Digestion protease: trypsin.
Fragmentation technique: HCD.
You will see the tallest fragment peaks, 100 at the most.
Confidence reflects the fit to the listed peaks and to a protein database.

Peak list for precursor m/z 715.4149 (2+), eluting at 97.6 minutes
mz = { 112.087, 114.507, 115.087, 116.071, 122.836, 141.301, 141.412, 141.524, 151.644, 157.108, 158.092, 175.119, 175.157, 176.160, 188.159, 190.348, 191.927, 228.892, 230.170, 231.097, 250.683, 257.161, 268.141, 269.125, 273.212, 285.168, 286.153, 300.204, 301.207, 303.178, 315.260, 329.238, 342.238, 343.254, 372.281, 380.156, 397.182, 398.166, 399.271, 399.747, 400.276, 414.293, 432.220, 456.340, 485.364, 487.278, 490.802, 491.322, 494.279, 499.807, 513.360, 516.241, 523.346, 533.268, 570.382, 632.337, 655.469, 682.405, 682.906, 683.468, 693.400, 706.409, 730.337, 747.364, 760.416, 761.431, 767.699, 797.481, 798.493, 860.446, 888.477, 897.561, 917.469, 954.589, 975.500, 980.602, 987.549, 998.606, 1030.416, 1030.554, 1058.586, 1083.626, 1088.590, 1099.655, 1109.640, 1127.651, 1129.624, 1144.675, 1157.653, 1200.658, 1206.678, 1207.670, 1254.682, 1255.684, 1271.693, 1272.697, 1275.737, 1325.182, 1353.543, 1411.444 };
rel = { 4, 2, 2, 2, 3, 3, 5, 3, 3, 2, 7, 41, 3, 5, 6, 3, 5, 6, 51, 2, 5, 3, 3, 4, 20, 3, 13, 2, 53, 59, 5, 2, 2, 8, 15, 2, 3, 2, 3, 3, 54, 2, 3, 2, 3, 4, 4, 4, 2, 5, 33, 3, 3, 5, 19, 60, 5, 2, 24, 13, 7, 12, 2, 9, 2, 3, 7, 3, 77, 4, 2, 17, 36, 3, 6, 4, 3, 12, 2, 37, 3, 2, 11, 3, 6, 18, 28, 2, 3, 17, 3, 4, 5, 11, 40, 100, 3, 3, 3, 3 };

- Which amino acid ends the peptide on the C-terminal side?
  The residue is arginine (R).

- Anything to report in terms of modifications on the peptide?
  Yes - a TMT 6/10/11-plex tag on the N-terminus.

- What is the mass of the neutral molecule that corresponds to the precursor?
  1428.815 Da, which is the difference m/z − 1.00728 multiplied by 2.

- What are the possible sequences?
  (+229.16)-AVIGLDVTEQR
Certainty: 0.99

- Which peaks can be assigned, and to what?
  R-NH3 immonium: 112.09
y1-H2O: 157.11
y1-NH3: 158.09
y1: 175.12
cleaved tag: 230.17
int. TE: 231.10
a1: 273.21
y2-H2O: 285.17
y2-NH3: 286.15
b1: 301.21
y2: 303.18
a2: 372.28
b2: 400.28
y3: 432.22
a3: 485.36
b3: 513.36
y4-NH3: 516.24
y4: 533.27
b4: 570.38
y5: 632.34
a5: 655.47
b5: 683.47
precursor-H2O^2+: 706.41
y6-NH3: 730.34
y6: 747.36
b6: 798.49
y7: 860.45
b7: 897.56
y8: 917.47
b8-H2O: 980.60
b8: 998.61
y9: 1030.55
a9: 1099.66
b9-H2O: 1109.64
b9: 1127.65
y10: 1129.62

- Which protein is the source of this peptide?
  Enolase (eno, A0A171JAF8), residues 78 to 88.

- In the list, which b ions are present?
  b1, b2, b3, b4, b5, b6, b7, b8 and b9.